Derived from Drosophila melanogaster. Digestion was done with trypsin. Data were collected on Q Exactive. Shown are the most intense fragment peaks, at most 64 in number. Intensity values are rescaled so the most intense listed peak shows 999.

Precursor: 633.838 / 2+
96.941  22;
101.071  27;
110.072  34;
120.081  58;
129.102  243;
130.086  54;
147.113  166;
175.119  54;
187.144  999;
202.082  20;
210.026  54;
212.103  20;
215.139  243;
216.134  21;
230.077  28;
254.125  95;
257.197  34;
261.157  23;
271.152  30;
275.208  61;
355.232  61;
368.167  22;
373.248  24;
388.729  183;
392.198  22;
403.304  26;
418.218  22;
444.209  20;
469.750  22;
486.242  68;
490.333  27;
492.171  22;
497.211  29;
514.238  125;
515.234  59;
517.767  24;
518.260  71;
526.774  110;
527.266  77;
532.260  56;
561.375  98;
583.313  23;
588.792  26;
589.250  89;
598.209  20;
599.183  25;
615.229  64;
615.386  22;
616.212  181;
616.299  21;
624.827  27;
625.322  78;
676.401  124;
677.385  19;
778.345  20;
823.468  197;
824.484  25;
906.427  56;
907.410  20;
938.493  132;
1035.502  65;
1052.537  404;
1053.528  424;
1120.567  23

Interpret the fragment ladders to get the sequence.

Precursor m/z = 633.838, charge = 2+, neutral mass = 1265.661 Da.

Here is the y series, read from the C-terminus and starting from water plus a proton (19.018):
y1 147.113: +128.095 = K
y2 275.208: +128.095 = K
y3 403.304: +128.096 = K
y4 490.333: +87.029 = S
y5 561.375: +71.042 = A
y6 676.401: +115.026 = D
y7 823.468: +147.067 = F
y8 938.493: +115.025 = D
y9 1052.537: +114.044 = N
MH+ minus the last y ion: 214.13 = a gap, perhaps L/I + T

Stepping through the b ions from the N-terminus, beginning from a proton (1.007):
b2 215.139: +214.132 = a gap, perhaps L/I + T
b4 444.209: +229.070 = a gap, perhaps D + N
b? 1120.567: +676.358 = a gap (residues unknown)
From the last b ion to the whole peptide (MH+ - H2O): 128.09 = K

Putting the steps together: <gap 214.132>NDFDASKKK. This is not a full sequence.

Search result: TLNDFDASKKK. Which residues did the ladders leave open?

- TL: calculated 214.132, observed 214.132
Calculated mass 1265.662 Da; observed 1265.661 Da.

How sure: 99%
Peaks accounted for:
187.144 a2
1052.537 y9
215.139 b2
129.102 y1-H2O
823.468 y7
147.113 y1
938.493 y8
676.401 y6
526.774 y9²⁺
561.375 y5
625.322 p-NH3²⁺
518.260 y9-NH3²⁺
1035.502 y9-NH3
275.208 y2
120.081 imm F
130.086 y1-NH3
257.197 y2-H2O
230.077 internal-ND
624.827 p-H2O²⁺
490.333 y4
403.304 y3
517.767 y9-H2O²⁺
583.313 y10²⁺
1120.567 b10
492.171 internal-NDFD
469.750 y8²⁺
216.134 internal-SK
202.082 internal-ND-CO
444.209 b4